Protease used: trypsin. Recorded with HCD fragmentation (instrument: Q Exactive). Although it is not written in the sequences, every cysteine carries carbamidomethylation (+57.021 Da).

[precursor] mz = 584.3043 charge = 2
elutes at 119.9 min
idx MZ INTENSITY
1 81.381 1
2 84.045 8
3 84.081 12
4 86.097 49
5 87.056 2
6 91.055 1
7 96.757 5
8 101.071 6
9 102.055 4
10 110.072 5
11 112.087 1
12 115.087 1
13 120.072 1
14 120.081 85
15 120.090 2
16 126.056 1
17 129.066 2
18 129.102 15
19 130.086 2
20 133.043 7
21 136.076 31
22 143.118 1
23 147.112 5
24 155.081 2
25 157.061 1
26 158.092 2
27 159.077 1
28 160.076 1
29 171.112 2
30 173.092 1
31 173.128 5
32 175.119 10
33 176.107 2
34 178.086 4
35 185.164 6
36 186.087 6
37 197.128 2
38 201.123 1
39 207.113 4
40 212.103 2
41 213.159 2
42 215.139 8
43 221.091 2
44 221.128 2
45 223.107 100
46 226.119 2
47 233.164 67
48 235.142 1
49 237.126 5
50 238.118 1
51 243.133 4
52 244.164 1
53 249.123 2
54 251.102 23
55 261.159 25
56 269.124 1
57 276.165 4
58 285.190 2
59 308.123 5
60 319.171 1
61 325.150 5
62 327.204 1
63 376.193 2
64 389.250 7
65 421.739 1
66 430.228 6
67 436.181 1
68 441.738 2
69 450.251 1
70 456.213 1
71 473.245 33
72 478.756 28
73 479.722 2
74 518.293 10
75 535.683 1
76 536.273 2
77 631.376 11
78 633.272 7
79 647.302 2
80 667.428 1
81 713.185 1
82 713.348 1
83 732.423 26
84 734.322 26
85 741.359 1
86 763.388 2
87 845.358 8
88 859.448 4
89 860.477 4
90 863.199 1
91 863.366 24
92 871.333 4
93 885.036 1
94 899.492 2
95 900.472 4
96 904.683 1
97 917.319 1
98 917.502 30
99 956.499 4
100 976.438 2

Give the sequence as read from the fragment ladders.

The precursor sits at m/z 584.3043 with charge 2+, so the neutral mass is 1166.594 Da.

y ladder from the C-terminus, baseline water + proton = 19.018:
y1 175.119: +156.101 = R
y2 276.165: +101.046 = T
y3 389.250: +113.085 = L/I
y4 518.293: +129.043 = E
y5 631.376: +113.083 = L/I
y6 732.423: +101.047 = T
y7 860.477: +128.054 = Q
y8 917.502: +57.025 = G
Delta mass, final y ion to intact peptide (MH+): 250.10 = a gap consistent with S + Y

b ions read from the N-terminal end; the starting point is a proton (1.007):
b2 251.102: +250.095 = a gap consistent with S + Y
b3 308.123: +57.021 = G
b4 436.181: +128.058 = Q

Sequence with mass gaps: [250.095]GQTLELTR. L = Leu or Ile.

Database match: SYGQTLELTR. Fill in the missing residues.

The gap of 250.095 is SY, calculated 250.095.
The peptide's calculated mass is 1166.593 Da.

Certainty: secure, 99%
Assignments:
  84.045 Imm-E-H2O
  86.097 Imm-L/I
  101.071 Imm-Q
  102.055 Imm-E
  112.087 Imm-R-NH3
  136.076 Imm-Y
  158.092 y1-NH3+
  175.119 y1+
  223.107 a2+
  251.102 b2+
  276.165 y2+
  308.123 b3+
  389.250 y3+
  421.739 y7-H2O++
  436.181 b4+
  450.251 y8-H2O++
  518.293 y4+
  631.376 y5+
  732.423 y6+
  860.477 y7+
  899.492 y8-H2O+
  900.472 y8-NH3+
  917.502 y8+